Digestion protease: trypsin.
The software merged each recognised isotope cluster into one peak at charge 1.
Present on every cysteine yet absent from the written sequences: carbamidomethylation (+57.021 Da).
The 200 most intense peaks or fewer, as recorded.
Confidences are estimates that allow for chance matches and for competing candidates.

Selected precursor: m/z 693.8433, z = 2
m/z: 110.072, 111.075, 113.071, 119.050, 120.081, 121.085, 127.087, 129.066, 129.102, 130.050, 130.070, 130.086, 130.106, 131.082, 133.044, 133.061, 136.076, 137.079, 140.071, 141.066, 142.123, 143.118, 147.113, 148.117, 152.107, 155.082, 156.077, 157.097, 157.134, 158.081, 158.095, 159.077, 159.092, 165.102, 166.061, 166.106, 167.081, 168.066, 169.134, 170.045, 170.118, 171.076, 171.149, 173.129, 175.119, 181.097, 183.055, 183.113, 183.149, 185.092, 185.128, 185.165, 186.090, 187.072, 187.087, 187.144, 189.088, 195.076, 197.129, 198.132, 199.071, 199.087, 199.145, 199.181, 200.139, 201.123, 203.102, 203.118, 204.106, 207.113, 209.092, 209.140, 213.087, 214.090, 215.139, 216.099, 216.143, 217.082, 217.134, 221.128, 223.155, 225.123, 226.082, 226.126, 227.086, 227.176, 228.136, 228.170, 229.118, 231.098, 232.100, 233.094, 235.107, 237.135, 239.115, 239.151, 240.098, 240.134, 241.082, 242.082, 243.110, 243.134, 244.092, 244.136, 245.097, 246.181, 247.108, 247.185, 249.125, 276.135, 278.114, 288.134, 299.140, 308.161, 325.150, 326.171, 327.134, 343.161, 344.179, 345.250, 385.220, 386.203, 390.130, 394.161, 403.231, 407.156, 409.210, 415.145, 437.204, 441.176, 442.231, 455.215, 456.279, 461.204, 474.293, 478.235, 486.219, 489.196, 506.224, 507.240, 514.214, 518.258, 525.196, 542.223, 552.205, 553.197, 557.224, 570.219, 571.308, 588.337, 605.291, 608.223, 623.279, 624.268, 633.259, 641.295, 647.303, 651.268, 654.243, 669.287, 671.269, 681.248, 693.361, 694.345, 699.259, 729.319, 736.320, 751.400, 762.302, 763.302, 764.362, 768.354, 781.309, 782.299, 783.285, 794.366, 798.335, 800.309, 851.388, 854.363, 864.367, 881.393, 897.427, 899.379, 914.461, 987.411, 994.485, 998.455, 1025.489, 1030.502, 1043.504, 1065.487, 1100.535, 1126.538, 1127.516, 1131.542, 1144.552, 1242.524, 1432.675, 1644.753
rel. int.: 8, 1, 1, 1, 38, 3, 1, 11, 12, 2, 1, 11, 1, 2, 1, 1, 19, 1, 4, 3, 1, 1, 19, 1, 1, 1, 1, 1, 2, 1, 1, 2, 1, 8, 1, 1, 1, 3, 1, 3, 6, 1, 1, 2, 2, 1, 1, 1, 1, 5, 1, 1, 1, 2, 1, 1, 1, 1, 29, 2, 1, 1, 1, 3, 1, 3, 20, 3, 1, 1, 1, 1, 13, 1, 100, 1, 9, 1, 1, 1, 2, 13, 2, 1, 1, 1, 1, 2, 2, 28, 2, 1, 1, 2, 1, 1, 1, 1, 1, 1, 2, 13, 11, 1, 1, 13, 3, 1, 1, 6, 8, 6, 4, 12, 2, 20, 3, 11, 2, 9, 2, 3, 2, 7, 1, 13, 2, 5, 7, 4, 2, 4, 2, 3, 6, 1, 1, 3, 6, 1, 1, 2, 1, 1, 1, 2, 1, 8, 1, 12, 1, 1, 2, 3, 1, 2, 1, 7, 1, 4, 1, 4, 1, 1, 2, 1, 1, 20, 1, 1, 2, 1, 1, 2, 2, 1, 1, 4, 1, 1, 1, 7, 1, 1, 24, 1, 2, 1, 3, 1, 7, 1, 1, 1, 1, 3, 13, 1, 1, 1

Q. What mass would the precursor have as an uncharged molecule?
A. In daltons, 1385.672, from (m/z − 1.00728) × 2.

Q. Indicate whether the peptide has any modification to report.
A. No, there is none to report.

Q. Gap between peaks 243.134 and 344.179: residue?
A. Taking the difference yields 101.045, in agreement with threonine (T), residue mass 101.048.

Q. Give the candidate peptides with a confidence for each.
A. EITEYYNEVVK, probability 0.99

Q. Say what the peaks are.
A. y1 = 147.113; y2 = 246.181; y3 = 345.250; y4 = 474.293; y5 = 588.337; y6 = 751.400; y7 = 914.461; y8 = 1043.504; y9 = 1144.552; b2 = 243.134; b3 = 344.179; y1-18 = 129.102; y1-17 = 130.086; y2-18 = 228.170; y4-18 = 456.279; y5-17 = 571.308; y7-17 = 897.427; y8-18 = 1025.489; y9-18 = 1126.538; y9-17 = 1127.516; b2-18 = 225.123; b3-18 = 326.171; b4-18 = 455.215; a2 = 215.139; internal-VV-28 = 171.149; internal-VV = 199.145; internal-EV-28 = 201.123; internal-TE-28 = 203.102; internal-TE-18 = 213.087; internal-NE-28 = 216.099; internal-NE-18 = 226.082; internal-EV = 229.118; internal-TE = 231.098; internal-NE = 244.092; internal-YN = 278.114; internal-YY-28 = 299.140; internal-NEV-18 = 325.150; internal-YY = 327.134; internal-NEV = 343.161; internal-TEY = 394.161; internal-YNE = 407.156; internal-YYN = 441.176; internal-NEVV = 442.231; internal-YNEV = 506.224; internal-TEYY = 557.224; internal-EYYN = 570.219; Imm-Y = 136.076; Imm-Y M+1 = 137.079; y1 M+1 = 148.117; internal-TE-28 M+1 = 204.106; internal-TE-18 M+1 = 214.090; a2 M+1 = 216.143; b2-18 M+1 = 226.126; internal-NE-18 M+1 = 227.086; internal-TE M+1 = 232.100; b2 M+1 = 244.136; internal-NE M+1 = 245.097; y2 M+1 = 247.185

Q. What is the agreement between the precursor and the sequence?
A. m/z calculated: 693.8430. Resulting error: +0.4 ppm.

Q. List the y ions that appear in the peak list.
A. y1, y2, y3, y4, y5, y6, y7, y8 and y9.

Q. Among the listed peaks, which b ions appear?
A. b2 and b3.

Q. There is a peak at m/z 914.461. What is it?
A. The annotation at m/z 914.461 is y7, which stands for the last 7 residues (YYNEVVK), charge 1+.